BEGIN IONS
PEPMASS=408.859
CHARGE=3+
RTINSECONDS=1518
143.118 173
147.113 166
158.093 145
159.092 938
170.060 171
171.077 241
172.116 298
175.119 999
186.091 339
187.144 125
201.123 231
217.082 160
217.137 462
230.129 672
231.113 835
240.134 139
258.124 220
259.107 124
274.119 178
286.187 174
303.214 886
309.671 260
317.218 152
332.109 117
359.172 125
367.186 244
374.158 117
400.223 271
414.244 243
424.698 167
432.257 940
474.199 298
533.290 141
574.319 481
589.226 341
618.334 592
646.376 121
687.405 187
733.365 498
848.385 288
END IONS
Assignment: QFTDDWEKR
Assignment confidence: firm
Monoisotopic mass: 1223.5571 Da; Cleavages seen: 6 of 8; Taxon: Madurella mycetomatis; Cleavage: one end was not made by the enzyme; Order not shown by the fragments: Q1-T3
Peak labels:
158.093 y1-NH3
159.092 immonium W
175.119 y1
217.082 internal TD
258.124 b2-H2O
259.107 b2-NH3
286.187 y2-NH3
303.214 y2
309.671 y4++
332.109 internal TDD
359.172 b3-H2O
367.186 y5++
414.244 y3-H2O
424.698 y6++
432.257 y3
474.199 b4-H2O
589.226 b5-H2O
618.334 y4
733.365 y5
848.385 y6

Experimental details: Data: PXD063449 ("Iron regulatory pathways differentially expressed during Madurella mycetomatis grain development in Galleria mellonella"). organism=Madurella mycetomatis. Madurella mycetomatis grain formation was studied in a Galleria mellonella larval infection model by transcriptomics. The sample: strain: MM55; material: mycelia; treatment: iron limitation; time: 7 days; medium: iron-deplete yeast nitrogen base with glucose and glutamine, pH 6.5; extract: SDS lysate, FASP tryptic digest. Enzyme used for proteolysis: trypsin. Instrument: Q Exactive, HCD.